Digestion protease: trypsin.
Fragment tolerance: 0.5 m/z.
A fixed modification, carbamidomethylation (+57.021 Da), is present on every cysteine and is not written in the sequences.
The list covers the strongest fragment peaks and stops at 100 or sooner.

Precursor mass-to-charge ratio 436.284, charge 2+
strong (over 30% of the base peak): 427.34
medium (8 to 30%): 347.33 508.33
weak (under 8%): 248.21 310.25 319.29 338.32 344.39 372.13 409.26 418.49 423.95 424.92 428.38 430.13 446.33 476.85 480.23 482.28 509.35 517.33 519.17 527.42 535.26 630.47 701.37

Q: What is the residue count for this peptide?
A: Number of residues: 8.

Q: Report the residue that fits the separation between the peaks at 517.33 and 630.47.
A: Gap 113.14: leucine or isoleucine (L/I), residue mass 113.08.

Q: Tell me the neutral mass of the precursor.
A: The expression (m/z − 1.00728) × 2 evaluates to 870.553 Da.

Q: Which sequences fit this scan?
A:
#1 QLIAVVTK | 0.99

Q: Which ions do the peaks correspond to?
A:
- 347.33: y3
- 446.33: y4
- 517.33: y5
- 630.47: y6
- 409.26: b4-NH3
- 508.33: b5-NH3
- 427.34: precursor-H2O++
- 509.35: b5-NH3 13C